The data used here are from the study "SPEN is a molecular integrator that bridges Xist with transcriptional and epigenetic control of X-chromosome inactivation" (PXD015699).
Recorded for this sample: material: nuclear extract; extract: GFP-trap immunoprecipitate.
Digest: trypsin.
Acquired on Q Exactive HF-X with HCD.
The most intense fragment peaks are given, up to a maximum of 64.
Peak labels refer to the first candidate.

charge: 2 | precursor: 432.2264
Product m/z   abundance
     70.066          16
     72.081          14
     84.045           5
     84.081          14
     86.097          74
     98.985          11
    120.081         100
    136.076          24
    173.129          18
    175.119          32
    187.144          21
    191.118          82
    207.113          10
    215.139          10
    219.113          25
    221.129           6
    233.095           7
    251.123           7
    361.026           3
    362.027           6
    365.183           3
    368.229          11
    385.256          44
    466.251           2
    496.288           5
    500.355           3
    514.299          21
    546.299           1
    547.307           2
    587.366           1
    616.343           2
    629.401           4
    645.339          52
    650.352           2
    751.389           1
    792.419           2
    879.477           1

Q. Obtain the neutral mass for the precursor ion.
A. Neutral mass: 862.438 Da; formula: (m/z − 1.00728) × 2.

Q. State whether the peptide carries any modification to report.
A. None to report.

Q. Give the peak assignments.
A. [(175.119, "y1"), (385.256, "y3"), (514.299, "y4"), (645.339, "y5"), (219.113, "b2"), (368.229, "y3-NH3"), (496.288, "y4-H2O"), (191.118, "a2"), (70.066, "P immonium"), (84.045, "E-H2O immonium"), (86.097, "L/I immonium"), (120.081, "F immonium")]

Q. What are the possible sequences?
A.
  AFMEPLR	99%